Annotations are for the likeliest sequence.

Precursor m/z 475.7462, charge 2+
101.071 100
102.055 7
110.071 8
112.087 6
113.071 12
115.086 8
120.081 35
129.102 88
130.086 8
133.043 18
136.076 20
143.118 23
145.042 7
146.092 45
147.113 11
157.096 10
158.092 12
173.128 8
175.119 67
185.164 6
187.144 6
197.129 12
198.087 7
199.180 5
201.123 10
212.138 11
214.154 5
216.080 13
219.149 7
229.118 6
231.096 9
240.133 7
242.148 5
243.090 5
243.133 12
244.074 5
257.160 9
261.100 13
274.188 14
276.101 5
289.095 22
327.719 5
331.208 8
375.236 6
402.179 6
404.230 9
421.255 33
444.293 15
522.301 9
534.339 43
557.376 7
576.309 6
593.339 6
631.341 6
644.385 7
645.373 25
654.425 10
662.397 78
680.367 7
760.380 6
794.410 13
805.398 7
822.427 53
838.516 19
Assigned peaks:
101.071,a1
112.087,R-17 immonium
120.081,F immonium
133.043,C(cam) immonium
158.092,y1-17
175.119,y1
214.154,internal-QI-28
242.148,internal-QI
257.160,y2-17
261.100,a2
274.188,y2
289.095,b2
402.179,internal-C(+57.02)QI
404.230,y3-17
421.255,y3
534.339,y4
645.373,y5-17
662.397,y5
805.398,y6-17
822.427,y6
Candidate peptides:
  (+57.02)-AC(+57.02)QIFVR 0.90
Elemental formula: C41H67N13O11S; Theoretical neutral mass: 949.4804 Da; Mass error: -2.7 ppm; Intensity explained: 52%; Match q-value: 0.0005; Precursor neutral mass: 949.478 Da; Order taken from the database: none

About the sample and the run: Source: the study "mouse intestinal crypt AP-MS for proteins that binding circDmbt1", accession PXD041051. Sample origin: Mus musculus. Experimental condition: material: intestinal crypt protein extract; treatment: control RNA probe pull-down; extract: biotin RNA probe pull-down eluate. Enzymatic digestion was performed using trypsin. Data were collected with HCD fragmentation on Q Exactive.